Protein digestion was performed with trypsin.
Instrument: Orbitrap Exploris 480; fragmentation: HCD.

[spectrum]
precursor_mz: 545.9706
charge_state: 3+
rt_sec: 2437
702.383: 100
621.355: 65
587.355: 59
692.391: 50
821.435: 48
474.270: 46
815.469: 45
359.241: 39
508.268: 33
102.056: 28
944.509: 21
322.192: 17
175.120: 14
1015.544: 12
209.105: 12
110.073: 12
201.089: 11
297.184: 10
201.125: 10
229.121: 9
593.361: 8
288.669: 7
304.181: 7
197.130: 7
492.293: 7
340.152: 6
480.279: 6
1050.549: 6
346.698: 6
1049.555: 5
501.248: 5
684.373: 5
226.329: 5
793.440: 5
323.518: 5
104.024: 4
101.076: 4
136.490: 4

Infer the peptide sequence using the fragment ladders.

Precursor at m/z 545.9706 and 3+, hence neutral mass 1634.890 Da.

y ladder (C-terminus first), start = water + proton (19.018):
y1 175.120: +156.102 = R
y3 359.241: +184.121 = possibly A + L/I (order not shown)
y4 474.270: +115.029 = D
y5 587.355: +113.085 = L/I
y6 702.383: +115.028 = D
y7 815.469: +113.086 = L/I
y8 944.509: +129.040 = E
y9 1015.544: +71.035 = A
Subtracting the last y ion from MH+: 620.35 = residues left unassigned

Starting from a proton (1.007), the b series reads from the N-terminus:
b2 209.105: +208.098 = possibly A + H (order not shown)
b3 322.192: +113.087 = L/I
b4 508.268: +186.076 = W
b5 621.355: +113.087 = L/I
b6 692.391: +71.036 = A
b7 821.435: +129.044 = E
b9 1049.555: +228.120 = possibly D + L/I, or E + V (order not shown)

Result: [208.098 Da]LWLAELDLD[184.121 Da]R, incomplete where a mass is shown. Mass does not tell L from I, so L stands for either.

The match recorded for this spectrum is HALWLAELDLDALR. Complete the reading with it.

208.098 = HA (calculated 208.096)
184.121 = AL (calculated 184.121)
Calculated mass 1634.878 Da; observed 1634.890 Da.

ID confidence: secure
Fragment assignments:
175.120  y1
359.241  y3
474.270  y4
587.355  y5
702.383  y6
815.469  y7
944.509  y8
1015.544  y9
209.105  b2
322.192  b3
508.268  b4
621.355  b5
692.391  b6
346.698  b6++
821.435  b7
1049.555  b9
684.373  y6-H2O
304.181  b3-H2O
593.361  a5
793.440  a7
201.089  internal-AE
201.125  internal-LD-CO
229.121  internal-LD
102.056  imm(E)
110.073  imm(H)